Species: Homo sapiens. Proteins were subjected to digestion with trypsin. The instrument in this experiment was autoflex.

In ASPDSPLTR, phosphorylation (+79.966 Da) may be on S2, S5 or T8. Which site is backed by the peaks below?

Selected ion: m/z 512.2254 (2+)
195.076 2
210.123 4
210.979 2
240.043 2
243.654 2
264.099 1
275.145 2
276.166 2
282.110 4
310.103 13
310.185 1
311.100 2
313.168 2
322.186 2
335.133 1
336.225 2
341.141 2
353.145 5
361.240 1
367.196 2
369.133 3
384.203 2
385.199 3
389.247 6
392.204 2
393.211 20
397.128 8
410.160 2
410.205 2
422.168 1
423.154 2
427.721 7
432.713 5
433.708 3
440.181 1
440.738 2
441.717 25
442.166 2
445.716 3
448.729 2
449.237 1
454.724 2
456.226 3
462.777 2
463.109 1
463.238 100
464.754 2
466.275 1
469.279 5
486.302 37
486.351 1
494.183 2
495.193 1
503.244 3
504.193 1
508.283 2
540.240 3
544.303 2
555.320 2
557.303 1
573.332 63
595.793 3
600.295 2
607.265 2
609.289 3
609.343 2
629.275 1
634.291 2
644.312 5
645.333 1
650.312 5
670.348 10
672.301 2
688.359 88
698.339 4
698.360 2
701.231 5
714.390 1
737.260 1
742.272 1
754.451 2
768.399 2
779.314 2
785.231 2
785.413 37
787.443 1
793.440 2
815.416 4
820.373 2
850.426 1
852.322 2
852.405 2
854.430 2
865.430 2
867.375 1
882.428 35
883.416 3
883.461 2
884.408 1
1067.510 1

The modified residue is S2: AS(+79.97)PDSPLTR. Modification at S2 explains y5 at 573.332, y6 at 688.359 and y7 at 785.413; modification at S5 does not. Supporting ion data: y4 at 486.302, y5 at 573.332 and y6 at 688.359. Fit: S2, not T8.

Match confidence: 99%
Peak labels:
| m/z | ion |
|---|---|
| 243.65 | y4++ |
| 276.17 | y2 |
| 353.15 | b4-H3PO4 |
| 384.20 | y7-H2O++ |
| 389.25 | y3 |
| 393.21 | y7++ |
| 427.72 | y8-H3PO4++ |
| 463.24 | precursor-H3PO4++ |
| 469.28 | y4-NH3 |
| 486.30 | y4 |
| 555.32 | y5-H2O |
| 573.33 | y5 |
| 650.31 | b7-H3PO4 |
| 670.35 | y6-H2O |
| 688.36 | y6 |
| 785.41 | y7 |
| 854.43 | y8-H3PO4 |